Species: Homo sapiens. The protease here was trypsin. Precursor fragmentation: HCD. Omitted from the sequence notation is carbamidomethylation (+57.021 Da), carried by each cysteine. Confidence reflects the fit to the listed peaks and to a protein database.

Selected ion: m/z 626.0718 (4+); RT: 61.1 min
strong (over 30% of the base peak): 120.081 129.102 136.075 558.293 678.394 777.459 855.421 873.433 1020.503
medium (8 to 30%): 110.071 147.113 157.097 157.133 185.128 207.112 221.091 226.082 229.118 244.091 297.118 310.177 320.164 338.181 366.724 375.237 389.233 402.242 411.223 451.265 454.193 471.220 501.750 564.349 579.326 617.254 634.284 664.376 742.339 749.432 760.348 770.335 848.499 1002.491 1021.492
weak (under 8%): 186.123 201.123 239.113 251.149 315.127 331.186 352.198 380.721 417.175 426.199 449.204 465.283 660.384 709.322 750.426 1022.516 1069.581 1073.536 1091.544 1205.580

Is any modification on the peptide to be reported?
No reportable modification.

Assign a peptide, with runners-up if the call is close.
VTHILNVAYGVENAFLSDFTYK
Estimated probability: 99%

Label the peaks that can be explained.
| m/z | ion |
|---|---|
| 147.113 | y1 |
| 310.177 | y2 |
| 411.223 | y3 |
| 558.293 | y4 |
| 760.348 | y6 |
| 873.433 | y7 |
| 1020.503 | y8 |
| 1091.544 | y9 |
| 1205.580 | y10 |
| 201.123 | b2 |
| 338.181 | b3 |
| 451.265 | b4 |
| 564.349 | b5 |
| 678.394 | b6 |
| 777.459 | b7 |
| 389.233 | b7^2 |
| 848.499 | b8 |
| 129.102 | y1-H2O |
| 742.339 | y6-H2O |
| 855.421 | y7-H2O |
| 1002.491 | y8-H2O |
| 501.750 | y8-H2O^2 |
| 1073.536 | y9-H2O |
| 660.384 | b6-H2O |
| 331.186 | b6-NH3^2 |
| 380.721 | b7-NH3^2 |
| 157.097 | internal GV |
| 221.091 | internal YG |
| 226.082 | internal EN-H2O |
| 229.118 | internal VE |
| 239.113 | internal TH |
| 244.091 | internal EN |
| 251.149 | internal HI |
| 297.118 | internal ENA-H2O |
| 315.127 | internal ENA |
| 352.198 | internal THI |
| 449.204 | internal YGVE |
| 465.283 | internal THIL |
| 110.071 | Imm-H |
| 120.081 | Imm-F |
| 136.075 | Imm-Y |

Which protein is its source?
Dual specificity protein phosphatase 19 (DUSP19, Q8WTR2), residues 92 to 113.

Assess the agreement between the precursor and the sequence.
Calc. m/z 626.0732, error -2.3 ppm.